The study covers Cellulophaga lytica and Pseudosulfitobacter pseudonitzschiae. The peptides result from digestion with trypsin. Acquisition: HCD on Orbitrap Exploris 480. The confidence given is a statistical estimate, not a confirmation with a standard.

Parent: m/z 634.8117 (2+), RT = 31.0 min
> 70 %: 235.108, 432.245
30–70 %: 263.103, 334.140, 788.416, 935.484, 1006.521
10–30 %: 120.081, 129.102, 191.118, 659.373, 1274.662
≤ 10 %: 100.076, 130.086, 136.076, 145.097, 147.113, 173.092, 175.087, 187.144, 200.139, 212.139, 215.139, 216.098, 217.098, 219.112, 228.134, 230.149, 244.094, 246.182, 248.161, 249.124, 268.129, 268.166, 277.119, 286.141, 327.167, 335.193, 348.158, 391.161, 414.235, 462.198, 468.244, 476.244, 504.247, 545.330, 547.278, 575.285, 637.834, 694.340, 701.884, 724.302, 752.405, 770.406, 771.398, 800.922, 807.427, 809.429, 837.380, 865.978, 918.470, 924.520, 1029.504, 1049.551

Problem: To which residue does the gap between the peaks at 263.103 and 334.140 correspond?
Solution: The residue mass of alanine (A) is 71.037, which matches the gap of 71.037.

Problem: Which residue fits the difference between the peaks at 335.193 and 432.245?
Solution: Spacing 97.052 -> proline (P), residue mass 97.053.

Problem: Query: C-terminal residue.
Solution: Lysine, written K.

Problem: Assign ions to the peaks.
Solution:
147.113	y1
248.161	y2
335.193	y3
432.245	y4
545.330	y5
659.373	y6
788.416	y7
935.484	y8
468.244	y8²⁺
1006.521	y9
263.103	b2
334.140	b3
724.302	b6
837.380	b7
129.102	y1-H2O
130.086	y1-NH3
230.149	y2-H2O
414.235	y4-H2O
770.406	y7-H2O
235.108	a2
191.118	int(FA-CO)
200.139	int(NI-CO)
216.098	int(EN-CO)
219.112	int(FA)
228.134	int(NI)
244.094	int(EN)
249.124	int(FE-CO)
268.129	int(PST-H2O)
277.119	int(FE)
286.141	int(PST)
348.158	int(AFE)
391.161	int(FEN)
462.198	int(AFEN)
504.247	int(FENI)
120.081	imm F

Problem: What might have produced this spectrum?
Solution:
- DFAFENIPSTK [99%]
Likely interfering peptide: ATINTKPQLEIFADDVK (3+), giving b2 173.092, y2 246.182, y6 694.340, y7 807.427, y9 1049.551, y11 1274.662